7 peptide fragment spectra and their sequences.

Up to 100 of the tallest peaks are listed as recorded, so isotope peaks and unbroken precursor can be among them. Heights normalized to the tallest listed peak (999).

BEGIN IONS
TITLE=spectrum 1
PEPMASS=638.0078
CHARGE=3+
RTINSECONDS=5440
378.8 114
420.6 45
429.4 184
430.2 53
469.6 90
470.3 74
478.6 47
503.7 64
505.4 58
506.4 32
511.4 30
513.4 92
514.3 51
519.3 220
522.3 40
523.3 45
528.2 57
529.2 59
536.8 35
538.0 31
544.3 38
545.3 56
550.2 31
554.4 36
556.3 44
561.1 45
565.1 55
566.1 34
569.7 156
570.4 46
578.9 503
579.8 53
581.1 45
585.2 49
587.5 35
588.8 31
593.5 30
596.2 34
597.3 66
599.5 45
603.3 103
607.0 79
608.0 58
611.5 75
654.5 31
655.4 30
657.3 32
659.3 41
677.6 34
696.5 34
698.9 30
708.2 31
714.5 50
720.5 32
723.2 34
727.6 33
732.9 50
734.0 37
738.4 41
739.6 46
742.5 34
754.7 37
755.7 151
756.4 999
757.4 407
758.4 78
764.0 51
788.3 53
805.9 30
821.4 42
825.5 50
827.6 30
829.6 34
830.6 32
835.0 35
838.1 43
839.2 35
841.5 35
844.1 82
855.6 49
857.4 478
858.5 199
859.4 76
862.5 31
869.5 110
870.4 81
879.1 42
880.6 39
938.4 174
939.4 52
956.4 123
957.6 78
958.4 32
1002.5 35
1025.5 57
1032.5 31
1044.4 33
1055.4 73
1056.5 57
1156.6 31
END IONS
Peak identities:
* 545.3 = y5
* 659.3 = y6
* 857.4 = y8
* 429.4 = y8++
* 657.3 = b5
* 869.5 = b7
* 844.1 = b15++
* 513.4 = y10-H2O++
* 519.3 = b9-H2O++
* 378.8 = b6++ or y7++
* 469.6 = y9-H2O++ or b8-H2O++
* 569.7 = b10-H2O++ or y11-H2O++
* 578.9 = y11++ or b10++
* 756.4 = y7 or b6
* 938.4 = b8-H2O or y9-H2O
* 956.4 = y9 or b8
* 858.5 = y8 iso1
Sequence: K[+8.0142]VYEEVLSVTPNDGFAK[+8.0142]
Confidence in the match: high, 99%
Mods: a heavy SILAC label on K1 and a heavy SILAC label on K17
Monoisotopic mass: 1910.9960 Da
Bond coverage: 6 of 16
Stretches of unproven order: K1-E5, V6-L7, S8-V9, T10-P11, D13-F15, A16-K17

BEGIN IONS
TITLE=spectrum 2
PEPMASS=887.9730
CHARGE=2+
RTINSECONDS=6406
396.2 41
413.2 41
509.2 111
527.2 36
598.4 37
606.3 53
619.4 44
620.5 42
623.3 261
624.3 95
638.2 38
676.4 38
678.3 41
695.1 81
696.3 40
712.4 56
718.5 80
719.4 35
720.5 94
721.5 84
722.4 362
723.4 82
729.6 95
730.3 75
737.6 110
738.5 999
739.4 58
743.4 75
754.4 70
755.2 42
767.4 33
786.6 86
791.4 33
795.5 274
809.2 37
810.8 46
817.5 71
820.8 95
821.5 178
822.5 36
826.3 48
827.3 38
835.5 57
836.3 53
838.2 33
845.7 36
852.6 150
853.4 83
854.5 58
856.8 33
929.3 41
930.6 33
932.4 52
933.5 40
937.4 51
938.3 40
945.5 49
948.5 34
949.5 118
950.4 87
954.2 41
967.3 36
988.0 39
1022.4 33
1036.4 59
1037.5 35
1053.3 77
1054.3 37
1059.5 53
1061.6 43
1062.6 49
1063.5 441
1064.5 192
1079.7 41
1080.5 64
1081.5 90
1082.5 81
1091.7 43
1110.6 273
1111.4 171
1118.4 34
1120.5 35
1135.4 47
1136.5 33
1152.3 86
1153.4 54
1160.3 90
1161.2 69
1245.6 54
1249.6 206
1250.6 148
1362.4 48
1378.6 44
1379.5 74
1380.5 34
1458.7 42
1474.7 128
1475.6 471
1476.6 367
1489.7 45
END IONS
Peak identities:
* 396.2 = y3
* 509.2 = y4
* 623.3 = y5
* 722.4 = y6
* 821.5 = y7
* 949.5 = y8
* 1063.5 = y9
* 1249.6 = y10
* 1378.6 = y11
* 1475.6 = y12
* 738.5 = y12++
* 795.5 = y13++
* 826.3 = b7
* 954.2 = b8
* 1379.5 = b12
* 606.3 = y5-NH3
* 1458.7 = y12-NH3
* 695.1 = b6-NH3
* 809.2 = b7-NH3
* 937.4 = b8-NH3
* 1036.4 = b9-NH3
* 1135.4 = b10-NH3
* 1489.7 = b13-H2O
* 624.3 = y5 iso1
* 696.3 = b6-NH3 iso1
* 723.4 = y6 iso1
* 822.5 = y7 iso1
* 950.4 = y8 iso1
* 1037.5 = b9-NH3 iso1
* 1064.5 = y9 iso1
* 1136.5 = b10-NH3 iso1
* 1250.6 = y10 iso1
* 1380.5 = b12 iso1
* 1476.6 = y12 iso1
Sequence: NANPEWNQVVNLQIK[+8.0142]
Confidence in the match: high, 99%
Mods: a heavy SILAC label on K15
Monoisotopic mass: 1773.9253 Da
Bond coverage: 11 of 14
Stretches of unproven order: N1-A2, Q13-K15

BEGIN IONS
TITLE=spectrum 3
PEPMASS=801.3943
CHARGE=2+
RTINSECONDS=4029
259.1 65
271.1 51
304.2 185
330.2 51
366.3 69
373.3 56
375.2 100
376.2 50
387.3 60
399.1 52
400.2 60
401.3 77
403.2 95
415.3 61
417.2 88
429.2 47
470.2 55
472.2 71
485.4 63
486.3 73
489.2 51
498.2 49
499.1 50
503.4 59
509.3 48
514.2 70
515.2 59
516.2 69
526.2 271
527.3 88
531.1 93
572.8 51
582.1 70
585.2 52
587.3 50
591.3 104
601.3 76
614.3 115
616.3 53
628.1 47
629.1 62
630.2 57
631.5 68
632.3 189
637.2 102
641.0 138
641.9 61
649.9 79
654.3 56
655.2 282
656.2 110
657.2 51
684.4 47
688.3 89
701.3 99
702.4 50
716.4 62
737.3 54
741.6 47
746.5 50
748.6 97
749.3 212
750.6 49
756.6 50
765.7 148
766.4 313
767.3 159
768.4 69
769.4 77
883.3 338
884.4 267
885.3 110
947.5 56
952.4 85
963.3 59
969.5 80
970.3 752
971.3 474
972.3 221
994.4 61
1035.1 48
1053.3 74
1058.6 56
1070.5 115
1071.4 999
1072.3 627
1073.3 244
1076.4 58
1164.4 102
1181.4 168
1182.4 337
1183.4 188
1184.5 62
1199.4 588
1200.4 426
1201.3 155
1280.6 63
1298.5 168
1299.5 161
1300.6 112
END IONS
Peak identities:
* 366.3 = y3
* 526.2 = y4
* 655.2 = y5
* 883.3 = y7
* 970.3 = y8
* 1071.4 = y9
* 1199.4 = y10
* 1298.5 = y11
* 304.2 = b3
* 403.2 = b4
* 531.1 = b5
* 632.3 = b6
* 947.5 = b9
* 1076.4 = b10
* 637.2 = y5-H2O
* 1181.4 = y10-H2O
* 591.3 = y10-H2O++
* 1280.6 = y11-H2O
* 514.2 = b5-NH3
* 614.3 = b6-H2O
* 701.3 = b7-H2O
* 375.2 = a4
* 527.3 = y4 iso1
* 656.2 = y5 iso1
* 971.3 = y8 iso1
* 1072.3 = y9 iso1
* 1200.4 = y10 iso1
* 1299.5 = y11 iso1
Sequence: FGVVQTSVEEC[+57.0215]SQK[+4.0251]
Confidence in the match: high, 99%
Mods: carbamidomethylation on C11 and a SILAC label on K14
Monoisotopic mass: 1600.7705 Da
Bond coverage: 8 of 13
Stretches of unproven order: F1-V3, V8-E9, S12-K14

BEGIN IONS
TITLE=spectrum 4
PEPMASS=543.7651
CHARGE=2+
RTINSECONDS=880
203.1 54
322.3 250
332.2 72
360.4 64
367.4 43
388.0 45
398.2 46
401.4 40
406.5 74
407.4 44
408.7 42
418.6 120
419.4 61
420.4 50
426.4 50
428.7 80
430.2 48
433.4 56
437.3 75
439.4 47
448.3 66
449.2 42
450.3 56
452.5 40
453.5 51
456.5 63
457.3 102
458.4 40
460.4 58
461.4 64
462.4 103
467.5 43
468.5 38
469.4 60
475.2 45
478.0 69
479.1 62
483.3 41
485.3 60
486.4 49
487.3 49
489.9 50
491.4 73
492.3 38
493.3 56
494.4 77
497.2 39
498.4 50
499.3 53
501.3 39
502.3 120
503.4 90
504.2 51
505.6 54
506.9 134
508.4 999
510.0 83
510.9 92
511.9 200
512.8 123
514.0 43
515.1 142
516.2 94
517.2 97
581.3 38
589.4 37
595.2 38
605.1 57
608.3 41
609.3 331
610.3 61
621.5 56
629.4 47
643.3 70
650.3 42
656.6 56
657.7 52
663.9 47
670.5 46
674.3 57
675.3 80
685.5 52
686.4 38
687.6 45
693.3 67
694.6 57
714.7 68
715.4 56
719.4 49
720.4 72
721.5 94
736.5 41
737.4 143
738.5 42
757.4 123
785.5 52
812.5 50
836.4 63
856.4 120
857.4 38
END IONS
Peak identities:
* 437.3 = y3
* 508.4 = y4
* 609.3 = y5
* 737.4 = y6
* 462.4 = y8++
* 650.3 = b6
* 719.4 = y6-H2O
* 332.2 = b3-H2O
* 322.3 = y2 or a3
* 610.3 = y5 iso1
* 738.5 = y6 iso1
Sequence: YSVQTADHR[+10.0083]
Confidence in the match: high, 99%
Mods: a heavy SILAC label on R9
Monoisotopic mass: 1085.5129 Da
Bond coverage: 5 of 8
Stretches of unproven order: S2-V3, D7-R9

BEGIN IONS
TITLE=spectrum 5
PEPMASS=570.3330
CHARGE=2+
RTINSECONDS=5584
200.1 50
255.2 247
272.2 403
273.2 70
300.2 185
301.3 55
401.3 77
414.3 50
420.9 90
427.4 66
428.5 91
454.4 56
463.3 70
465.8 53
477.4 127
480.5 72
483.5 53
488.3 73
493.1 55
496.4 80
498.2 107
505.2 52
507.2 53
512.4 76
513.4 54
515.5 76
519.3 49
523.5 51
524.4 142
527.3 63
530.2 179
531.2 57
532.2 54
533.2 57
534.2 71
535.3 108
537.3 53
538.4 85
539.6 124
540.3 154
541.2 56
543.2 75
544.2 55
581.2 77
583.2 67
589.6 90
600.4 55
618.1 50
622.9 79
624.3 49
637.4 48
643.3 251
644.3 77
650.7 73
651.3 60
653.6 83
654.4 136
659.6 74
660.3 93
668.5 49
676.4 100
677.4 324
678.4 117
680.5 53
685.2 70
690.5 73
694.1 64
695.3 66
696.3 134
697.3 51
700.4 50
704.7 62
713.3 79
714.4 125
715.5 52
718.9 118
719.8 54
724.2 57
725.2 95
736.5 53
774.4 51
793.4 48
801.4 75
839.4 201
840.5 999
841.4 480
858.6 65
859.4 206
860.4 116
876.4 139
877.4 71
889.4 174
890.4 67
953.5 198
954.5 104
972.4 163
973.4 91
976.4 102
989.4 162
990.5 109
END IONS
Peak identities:
* 540.3 = y4
* 677.4 = y5
* 840.5 = y6
* 420.9 = y6++
* 953.5 = y7
* 477.4 = y7++
* 300.2 = b2
* 600.4 = b4
* 713.3 = b5
* 876.4 = b6
* 989.4 = b7
* 660.3 = y5-NH3
* 695.3 = b5-H2O
* 272.2 = a2
* 541.2 = y4 iso1
* 678.4 = y5 iso1
* 841.4 = y6 iso1
* 877.4 = b6 iso1
* 954.5 = y7 iso1
* 990.5 = b7 iso1
Sequence: WLYHLYIK[+4.0251]
Confidence in the match: high, 99%
Mods: a SILAC label on K8
Monoisotopic mass: 1138.6477 Da
Bond coverage: 7 of 7
Stretches of unproven order: none

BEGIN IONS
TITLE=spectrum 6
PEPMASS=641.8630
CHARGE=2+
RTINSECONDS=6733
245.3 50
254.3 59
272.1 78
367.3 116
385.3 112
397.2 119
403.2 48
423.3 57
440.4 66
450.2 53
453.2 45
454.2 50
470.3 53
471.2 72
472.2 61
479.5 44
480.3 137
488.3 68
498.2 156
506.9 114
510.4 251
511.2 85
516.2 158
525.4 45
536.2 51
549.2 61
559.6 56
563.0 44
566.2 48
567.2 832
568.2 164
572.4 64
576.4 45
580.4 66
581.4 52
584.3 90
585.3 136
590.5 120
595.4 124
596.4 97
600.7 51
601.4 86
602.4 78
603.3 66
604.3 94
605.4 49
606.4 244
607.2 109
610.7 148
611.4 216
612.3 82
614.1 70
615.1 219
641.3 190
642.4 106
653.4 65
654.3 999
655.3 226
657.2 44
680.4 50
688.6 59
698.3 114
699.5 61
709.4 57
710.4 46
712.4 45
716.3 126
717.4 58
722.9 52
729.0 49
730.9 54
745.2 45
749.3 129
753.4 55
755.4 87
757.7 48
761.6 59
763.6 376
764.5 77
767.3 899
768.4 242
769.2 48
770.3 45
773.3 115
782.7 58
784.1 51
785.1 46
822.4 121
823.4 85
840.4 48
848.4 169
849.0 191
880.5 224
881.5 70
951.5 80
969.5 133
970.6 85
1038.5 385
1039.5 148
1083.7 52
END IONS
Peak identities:
* 397.2 = y3
* 510.4 = y4
* 567.2 = y5
* 654.3 = y6
* 767.3 = y7
* 880.5 = y8
* 951.5 = y9
* 1038.5 = y10
* 585.3 = y11++
* 403.2 = b4
* 516.2 = b5
* 716.3 = b7
* 773.3 = b8
* 549.2 = y5-H2O
* 749.3 = y7-H2O
* 498.2 = b5-H2O
* 698.3 = b7-H2O
* 755.4 = b8-H2O
* 969.5 = b10-H2O
* 488.3 = a5
* 511.2 = y4 iso1
* 568.2 = y5 iso1
* 655.3 = y6 iso1
* 699.5 = b7-H2O iso1
* 717.4 = b7 iso1
* 768.4 = y7 iso1
* 881.5 = y8 iso1
* 970.6 = b10-H2O iso1
* 1039.5 = y10 iso1
Sequence: LMSALLSGLTDR[+6.0201]
Confidence in the match: high, 99%
Mods: a heavy SILAC label on R12
Monoisotopic mass: 1281.7058 Da
Bond coverage: 9 of 11
Stretches of unproven order: T10-R12

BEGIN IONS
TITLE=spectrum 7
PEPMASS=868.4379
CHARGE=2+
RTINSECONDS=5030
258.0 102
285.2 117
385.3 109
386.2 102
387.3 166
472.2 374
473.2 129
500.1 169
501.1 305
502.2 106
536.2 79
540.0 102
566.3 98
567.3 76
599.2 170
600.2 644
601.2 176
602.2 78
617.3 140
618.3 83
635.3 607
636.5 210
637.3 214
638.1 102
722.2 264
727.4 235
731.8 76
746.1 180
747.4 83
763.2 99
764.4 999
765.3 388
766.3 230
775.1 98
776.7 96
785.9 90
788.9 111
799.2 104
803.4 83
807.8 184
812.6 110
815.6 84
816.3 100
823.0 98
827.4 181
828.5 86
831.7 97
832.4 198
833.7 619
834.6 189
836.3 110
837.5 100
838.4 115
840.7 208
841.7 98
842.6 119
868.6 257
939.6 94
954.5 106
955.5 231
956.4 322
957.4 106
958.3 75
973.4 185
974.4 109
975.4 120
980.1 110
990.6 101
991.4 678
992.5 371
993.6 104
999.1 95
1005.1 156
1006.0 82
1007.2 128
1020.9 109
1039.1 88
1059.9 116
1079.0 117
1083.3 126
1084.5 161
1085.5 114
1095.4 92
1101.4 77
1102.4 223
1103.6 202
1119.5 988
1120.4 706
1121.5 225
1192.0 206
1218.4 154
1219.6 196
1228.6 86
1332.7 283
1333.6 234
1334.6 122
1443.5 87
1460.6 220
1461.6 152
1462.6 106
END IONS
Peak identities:
* 385.3 = y3
* 472.2 = y4
* 635.3 = y5
* 764.4 = y6
* 991.4 = y8
* 1119.5 = y9
* 1332.7 = y11
* 1460.6 = y12
* 617.3 = b5
* 973.4 = y8-H2O
* 500.1 = b4-H2O
* 501.1 = b4-NH3
* 599.2 = b5-H2O
* 600.2 = b5-NH3
* 727.4 = b6-H2O
* 954.5 = b8-H2O
* 1084.5 = b9-NH3
* 473.2 = y4 iso1
* 502.2 = b4-NH3 iso1
* 601.2 = b5-NH3 iso1
* 636.5 = y5 iso1
* 765.3 = y6 iso1
* 992.5 = y8 iso1
* 1085.5 = b9-NH3 iso1
* 1120.4 = y9 iso1
* 1461.6 = y12 iso1
Sequence: QFQNVQQVEYSSIR[+10.0083]
Confidence in the match: high, 99%
Mods: a heavy SILAC label on R14
Monoisotopic mass: 1734.8565 Da
Bond coverage: 8 of 13
Stretches of unproven order: Q1-F2, N4-V5, Q7-V8, S12-R14

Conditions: The analysed material came from Homo sapiens. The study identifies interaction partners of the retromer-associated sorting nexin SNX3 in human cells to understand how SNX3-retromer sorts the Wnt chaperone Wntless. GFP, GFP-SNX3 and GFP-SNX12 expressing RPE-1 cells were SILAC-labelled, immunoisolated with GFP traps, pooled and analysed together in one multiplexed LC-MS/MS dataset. Experimental condition: strain: RPE-1; material: cell lysate; extract: GFP nanotrap immunoprecipitation; silac channels: GFP (light), GFP-SNX3 (medium), GFP-SNX12 (heavy). The sample was digested using trypsin. MS instrument: LTQ Orbitrap Velos | fragmentation: CID. Expect fragment mass errors of up to 0.5 m/z.